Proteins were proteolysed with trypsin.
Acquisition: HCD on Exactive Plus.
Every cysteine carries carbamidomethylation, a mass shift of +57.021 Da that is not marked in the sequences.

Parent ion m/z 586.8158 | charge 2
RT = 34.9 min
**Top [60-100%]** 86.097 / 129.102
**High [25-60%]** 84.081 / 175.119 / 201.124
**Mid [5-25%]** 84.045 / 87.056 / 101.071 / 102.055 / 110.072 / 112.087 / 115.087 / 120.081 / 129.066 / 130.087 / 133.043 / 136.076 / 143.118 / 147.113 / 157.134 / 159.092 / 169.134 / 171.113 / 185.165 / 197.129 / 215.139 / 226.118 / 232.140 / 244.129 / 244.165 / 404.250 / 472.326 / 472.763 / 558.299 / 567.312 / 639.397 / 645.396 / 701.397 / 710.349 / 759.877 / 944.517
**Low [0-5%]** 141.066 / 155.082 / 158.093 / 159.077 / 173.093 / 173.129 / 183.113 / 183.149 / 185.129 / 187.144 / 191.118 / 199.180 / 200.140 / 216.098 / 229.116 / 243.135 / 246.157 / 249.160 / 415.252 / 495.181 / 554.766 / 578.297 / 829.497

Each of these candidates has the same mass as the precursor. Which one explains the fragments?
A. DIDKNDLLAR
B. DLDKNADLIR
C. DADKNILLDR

The peptide is DIDKNDLLAR (A). Count of matched b and y ions: 9 for A, 7 for B and 1 for C.

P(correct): 0.99
Peak assignments: y(1) at 175.119, y(2) at 246.157, y(4) at 472.326, y(6) at 701.397, y(7) at 829.497, y(7)^2+ at 415.252, y(8) at 944.517, y(8)^2+ at 472.763, b(2) at 229.116, y(1)-NH3 at 158.093, a(2) at 201.124, K-NH3 immonium at 84.081, L/I immonium at 86.097, N immonium at 87.056, R-NH3 immonium at 112.087